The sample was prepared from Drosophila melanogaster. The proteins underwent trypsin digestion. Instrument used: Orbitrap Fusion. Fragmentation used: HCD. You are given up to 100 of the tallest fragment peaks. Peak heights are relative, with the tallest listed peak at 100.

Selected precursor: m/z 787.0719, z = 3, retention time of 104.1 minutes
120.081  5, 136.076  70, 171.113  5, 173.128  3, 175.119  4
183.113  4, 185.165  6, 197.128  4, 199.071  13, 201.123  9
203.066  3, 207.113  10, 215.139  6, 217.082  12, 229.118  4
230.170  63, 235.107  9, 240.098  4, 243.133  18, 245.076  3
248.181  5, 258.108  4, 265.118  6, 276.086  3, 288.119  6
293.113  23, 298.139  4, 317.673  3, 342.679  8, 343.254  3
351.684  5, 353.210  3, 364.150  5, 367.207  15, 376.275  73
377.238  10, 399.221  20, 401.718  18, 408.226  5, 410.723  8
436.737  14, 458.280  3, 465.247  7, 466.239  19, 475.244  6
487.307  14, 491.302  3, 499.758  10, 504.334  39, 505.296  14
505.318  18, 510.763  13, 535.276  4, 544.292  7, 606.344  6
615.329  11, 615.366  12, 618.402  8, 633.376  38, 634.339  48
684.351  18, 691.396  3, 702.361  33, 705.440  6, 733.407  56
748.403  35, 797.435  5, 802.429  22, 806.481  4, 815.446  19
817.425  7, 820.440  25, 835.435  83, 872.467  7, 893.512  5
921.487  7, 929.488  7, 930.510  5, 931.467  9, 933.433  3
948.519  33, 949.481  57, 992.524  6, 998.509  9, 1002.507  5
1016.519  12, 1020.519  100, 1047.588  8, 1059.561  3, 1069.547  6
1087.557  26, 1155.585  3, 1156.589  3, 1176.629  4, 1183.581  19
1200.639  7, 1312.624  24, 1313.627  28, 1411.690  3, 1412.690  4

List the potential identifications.
[+229.1629]-FQEVSEAYEVLSDEQK[+229.1629] - very high, 99%

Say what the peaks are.
1020.52	b7
835.44	y5
376.28	y1
136.08	Y immonium
230.17	whole tag
949.48	b6
733.41	b4
634.34	b3
504.33	y2
633.38	y3
748.40	y4
948.52	y6
1313.63	b9 iso1
820.44	b5
1312.62	b9
293.11	int(YE)
802.43	b5-H2O
1183.58	b8
487.31	y2-NH3
505.30	b2
199.07	int(SE-H2O)
615.37	y3-H2O
217.08	int(SE)
377.24	b1
207.11	int(AY-CO)
235.11	int(AY)
931.47	b6-H2O
201.12	int(LS)
1047.59	y7
921.49	a6
817.43	y5-H2O
606.34	a3
288.12	int(SEA)
265.12	int(YE-CO)
992.52	a7
930.51	y6-H2O
120.08	F immonium
1002.51	b7-H2O
364.15	int(EAY)
229.12	int(EV)
183.11	int(LS-H2O)
258.11	int(QE)
1176.63	y8
240.10	int(QE-H2O)
1412.69	b10 iso1
1156.59	a8 iso1
203.07	int(SD)
1155.59	a8
245.08	int(DE)
1411.69	b10
173.13	int(LS-CO)

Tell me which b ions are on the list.
b1, b2, b3, b4, b5, b6, b7, b8, b9 and b10.

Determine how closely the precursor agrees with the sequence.
The error is -2.5 ppm, given a calculated m/z of 787.0738.

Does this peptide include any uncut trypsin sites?
No, none.

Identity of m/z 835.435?
The m/z 835.435 peak is y5, meaning the last 5 residues (SDEQK), charge 1+.